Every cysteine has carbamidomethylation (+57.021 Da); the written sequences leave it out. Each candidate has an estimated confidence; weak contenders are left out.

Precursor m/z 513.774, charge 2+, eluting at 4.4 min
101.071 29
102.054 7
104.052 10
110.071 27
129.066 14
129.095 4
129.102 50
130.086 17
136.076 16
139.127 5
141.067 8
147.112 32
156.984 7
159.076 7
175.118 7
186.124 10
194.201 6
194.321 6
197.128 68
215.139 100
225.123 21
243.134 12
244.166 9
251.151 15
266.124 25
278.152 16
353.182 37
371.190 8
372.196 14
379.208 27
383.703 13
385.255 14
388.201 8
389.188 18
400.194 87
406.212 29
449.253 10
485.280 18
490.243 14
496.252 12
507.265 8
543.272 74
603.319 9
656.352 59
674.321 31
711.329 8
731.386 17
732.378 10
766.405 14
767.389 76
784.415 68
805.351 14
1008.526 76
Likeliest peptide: EIQLHQMK
Est. probability: 0.99
Alternatives: none close
Mods: none | Monoisotopic mass: 1025.5328 Da | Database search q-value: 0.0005
Peak identities: Imm-Q (101.07), a1 (102.05), Imm-M (104.05), Imm-H (110.07), y1-H2O (129.10), y1-NH3 (130.09), y1 (147.11), a2 (215.14), b2-H2O (225.12), b2 (243.13), internal-LH (251.15), internal-HQ (266.12), y2 (278.15), b3-H2O (353.18), b3 (371.19), internal-QLH (379.21), y3-H2O (388.20), y3-NH3 (389.19), y3 (406.21), y7(2+) (449.25), internal-QLHQ (507.27), y4 (543.27), b5-H2O (603.32), y5 (656.35), b6-H2O (731.39), b6-NH3 (732.38), y6-NH3 (767.39), y6 (784.42)

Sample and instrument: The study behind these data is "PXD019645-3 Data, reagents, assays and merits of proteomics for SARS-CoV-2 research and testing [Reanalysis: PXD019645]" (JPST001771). Conditions of this sample: material: cells. Proteolysis: trypsin. The mass spectrometer used for acquisition was Orbitrap Fusion Lumos.